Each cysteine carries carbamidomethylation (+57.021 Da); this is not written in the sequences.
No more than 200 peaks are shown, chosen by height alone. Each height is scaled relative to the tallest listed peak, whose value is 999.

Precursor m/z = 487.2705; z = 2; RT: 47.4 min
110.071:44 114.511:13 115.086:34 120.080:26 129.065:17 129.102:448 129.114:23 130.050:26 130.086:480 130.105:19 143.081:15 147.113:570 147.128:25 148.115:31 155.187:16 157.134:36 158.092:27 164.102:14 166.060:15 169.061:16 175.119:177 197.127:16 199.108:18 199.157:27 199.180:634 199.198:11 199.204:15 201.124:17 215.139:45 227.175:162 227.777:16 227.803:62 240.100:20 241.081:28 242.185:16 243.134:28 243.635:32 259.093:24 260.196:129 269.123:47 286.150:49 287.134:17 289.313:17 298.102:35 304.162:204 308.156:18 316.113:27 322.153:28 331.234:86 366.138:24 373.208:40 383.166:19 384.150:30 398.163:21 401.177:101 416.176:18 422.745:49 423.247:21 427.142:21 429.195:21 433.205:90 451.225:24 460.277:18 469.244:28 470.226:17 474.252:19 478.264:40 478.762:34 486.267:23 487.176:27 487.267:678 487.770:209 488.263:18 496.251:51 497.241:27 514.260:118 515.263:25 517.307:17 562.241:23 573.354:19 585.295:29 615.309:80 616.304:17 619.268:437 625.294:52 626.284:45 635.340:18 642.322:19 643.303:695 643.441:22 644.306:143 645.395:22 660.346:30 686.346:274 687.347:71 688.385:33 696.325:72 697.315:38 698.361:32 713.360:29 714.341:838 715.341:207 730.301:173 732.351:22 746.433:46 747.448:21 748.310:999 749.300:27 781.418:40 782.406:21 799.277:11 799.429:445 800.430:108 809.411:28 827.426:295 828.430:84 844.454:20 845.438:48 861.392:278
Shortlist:
  ERDIEALK: very strong, 99%
Modifications: none
Theoretical neutral mass: 972.5240 Da
Error: +2.5 ppm
From protein: Cytoskeleton-associated protein 4 (Ckap4, Q8BMK4)
Protein positions: 284-291
Measured neutral mass: 972.526 Da
Explained peaks: y1-H2O (129.102); imm(R) (129.114); y1-NH3 (130.086); y1 (147.113); y1 M+1 (148.115); y2-H2O (242.185); y2 (260.196); b2-NH3 (269.123); b2 (286.150); b5++ (322.153); y3 (331.234); b3-H2O (383.166); b3-NH3 (384.150); b3 (401.177); y7++ (422.745); y7++ M+1 (423.247); internal DIEA (429.195); y4 (460.277); prec-H2O++ (478.264); prec-H2O++ M+1 (478.762); a4 (486.267); prec++ (487.267); prec++ M+1 (487.770); b4-H2O (496.251); b4-NH3 (497.241); b4 (514.260); b4 M+1 (515.263); y5 (573.354); a5 (615.309); b5-H2O (625.294); b5-NH3 (626.284); b5 (643.303); b5 M+1 (644.306); a6 (686.346); a6 M+1 (687.347); y6 (688.385); b6-H2O (696.325); b6-NH3 (697.315); b6 (714.341); b6 M+1 (715.341); a7 (799.429); a7 M+1 (800.430); b7-H2O (809.411); b7 (827.426); b7 M+1 (828.430)

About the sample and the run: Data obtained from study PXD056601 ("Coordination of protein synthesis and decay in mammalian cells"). The specimen is from Mus musculus. Digestion of the proteins employed trypsin. Instrument and fragmentation method: Orbitrap Exploris 480, HCD.